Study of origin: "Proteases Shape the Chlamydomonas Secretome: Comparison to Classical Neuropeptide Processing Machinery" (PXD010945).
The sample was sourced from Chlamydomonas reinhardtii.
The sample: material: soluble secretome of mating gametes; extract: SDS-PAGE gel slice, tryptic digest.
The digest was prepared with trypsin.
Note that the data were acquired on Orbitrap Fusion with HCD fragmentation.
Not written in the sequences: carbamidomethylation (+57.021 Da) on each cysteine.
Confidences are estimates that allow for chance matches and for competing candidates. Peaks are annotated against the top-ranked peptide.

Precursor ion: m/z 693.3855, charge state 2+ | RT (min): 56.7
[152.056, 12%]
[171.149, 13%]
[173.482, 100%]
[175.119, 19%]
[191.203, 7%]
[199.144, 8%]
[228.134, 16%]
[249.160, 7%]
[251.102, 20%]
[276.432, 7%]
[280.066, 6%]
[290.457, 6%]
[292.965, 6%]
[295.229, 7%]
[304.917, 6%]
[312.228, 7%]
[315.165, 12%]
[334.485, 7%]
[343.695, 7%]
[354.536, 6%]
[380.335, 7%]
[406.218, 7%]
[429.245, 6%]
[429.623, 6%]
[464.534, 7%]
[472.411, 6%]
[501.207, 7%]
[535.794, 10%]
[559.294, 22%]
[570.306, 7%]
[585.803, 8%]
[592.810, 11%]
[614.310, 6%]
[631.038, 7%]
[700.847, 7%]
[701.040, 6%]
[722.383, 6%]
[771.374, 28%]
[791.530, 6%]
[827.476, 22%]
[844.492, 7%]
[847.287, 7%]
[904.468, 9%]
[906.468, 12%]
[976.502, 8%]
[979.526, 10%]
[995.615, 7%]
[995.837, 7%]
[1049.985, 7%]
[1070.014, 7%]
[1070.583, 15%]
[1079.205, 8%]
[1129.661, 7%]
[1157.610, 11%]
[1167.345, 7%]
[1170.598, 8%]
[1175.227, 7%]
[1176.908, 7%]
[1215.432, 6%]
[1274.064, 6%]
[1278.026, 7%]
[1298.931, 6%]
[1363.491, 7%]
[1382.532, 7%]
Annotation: 175.119 (y1 +R) | 559.294 (y5) | 771.374 (y7 +PD) | 199.144 (b2 +VV) | 312.228 (b3 +L) | 827.476 (b7) | 1170.598 (y10-NH3) | 585.803 (y10-NH3++) | 171.149 (a2)
Peptide matches: {"VVLFRPDQNAAR": "90%"}
Modifications: none | Elemental formula: C61H100N20O17 | Monoisotopic mass: 1384.7575 Da | Share of listed intensity explained: 20% | Bonds covered: 5 of 11 | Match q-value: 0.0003 | Neutral mass: 1384.756 Da